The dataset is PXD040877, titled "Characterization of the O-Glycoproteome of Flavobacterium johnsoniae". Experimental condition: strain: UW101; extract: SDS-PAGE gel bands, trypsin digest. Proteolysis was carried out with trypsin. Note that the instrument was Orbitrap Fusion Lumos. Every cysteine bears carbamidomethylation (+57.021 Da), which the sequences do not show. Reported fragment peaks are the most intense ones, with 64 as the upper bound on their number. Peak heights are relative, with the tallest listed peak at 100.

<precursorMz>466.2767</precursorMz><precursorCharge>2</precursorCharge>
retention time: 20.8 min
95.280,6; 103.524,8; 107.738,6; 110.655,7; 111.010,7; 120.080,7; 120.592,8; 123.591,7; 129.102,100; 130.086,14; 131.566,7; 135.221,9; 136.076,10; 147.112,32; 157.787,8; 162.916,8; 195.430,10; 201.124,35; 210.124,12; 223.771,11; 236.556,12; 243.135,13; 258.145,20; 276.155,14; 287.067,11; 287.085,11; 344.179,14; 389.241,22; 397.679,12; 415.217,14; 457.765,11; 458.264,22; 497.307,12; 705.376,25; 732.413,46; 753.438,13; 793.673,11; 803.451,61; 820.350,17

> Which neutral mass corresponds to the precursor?
Result 930.539 Da; calc: (m/z − 1.00728) × 2.

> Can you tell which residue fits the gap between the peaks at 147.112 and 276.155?
Peak-to-peak difference 129.043; matches glutamate (E), residue mass 129.043.

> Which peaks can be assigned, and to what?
[(129.102, "y1-H2O"), (130.086, "y1-NH3"), (147.112, "y1"), (258.145, "y2-H2O"), (276.155, "y2"), (344.179, "TLE internal"), (389.241, "y3"), (415.217, "ATLE internal"), (457.765, "precursor-NH3(2+)"), (732.413, "y6"), (803.451, "y7")]

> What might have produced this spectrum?
KATLEIEK
Match confidence: 99%

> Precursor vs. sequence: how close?
The deviation from the calculated m/z of 466.2766 is +0.3 ppm.